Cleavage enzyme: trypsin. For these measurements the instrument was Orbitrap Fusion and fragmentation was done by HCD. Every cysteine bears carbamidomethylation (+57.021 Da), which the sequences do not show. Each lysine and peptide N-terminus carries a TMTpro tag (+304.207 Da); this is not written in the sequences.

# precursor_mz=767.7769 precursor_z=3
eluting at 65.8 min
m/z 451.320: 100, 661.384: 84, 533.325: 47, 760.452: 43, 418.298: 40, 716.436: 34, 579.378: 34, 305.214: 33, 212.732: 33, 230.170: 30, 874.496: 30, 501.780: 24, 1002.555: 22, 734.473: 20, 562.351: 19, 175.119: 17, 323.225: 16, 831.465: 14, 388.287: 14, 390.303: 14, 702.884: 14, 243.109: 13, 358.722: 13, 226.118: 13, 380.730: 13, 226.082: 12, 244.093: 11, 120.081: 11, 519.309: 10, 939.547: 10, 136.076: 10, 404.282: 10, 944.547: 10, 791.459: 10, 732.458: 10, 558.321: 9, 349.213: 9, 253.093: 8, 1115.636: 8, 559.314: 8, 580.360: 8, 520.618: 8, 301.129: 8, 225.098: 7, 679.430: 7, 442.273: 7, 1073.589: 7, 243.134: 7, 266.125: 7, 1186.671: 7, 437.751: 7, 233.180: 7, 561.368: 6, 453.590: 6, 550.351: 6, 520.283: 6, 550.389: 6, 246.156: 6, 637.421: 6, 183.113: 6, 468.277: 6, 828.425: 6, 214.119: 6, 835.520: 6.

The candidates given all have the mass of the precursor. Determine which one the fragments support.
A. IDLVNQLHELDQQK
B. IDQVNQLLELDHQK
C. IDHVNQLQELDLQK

Answer: B

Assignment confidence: 99%
Matched peaks: 451.320 -> y1 | 661.384 -> b3 | 533.325 -> b2 | 760.452 -> b4 | 418.298 -> b1 | 716.436 -> y3 | 579.378 -> y2 | 305.214 -> whole tag | 874.496 -> b5 | 1002.555 -> b6 | 562.351 -> y2-17 | 831.465 -> y4 | 390.303 -> a1 | 243.109 -> internal-NQ | 358.722 -> y3^2 | 244.093 -> internal-DQ | 944.547 -> y5 | 732.458 -> a4 | 253.093 -> internal-DH | 1115.636 -> b7 | 225.098 -> internal-DH-28 | 1073.589 -> y6 | 243.134 -> internal-LE | 266.125 -> internal-HQ | 1186.671 -> y7 | 561.368 -> y2-18 | 214.119 -> internal-VN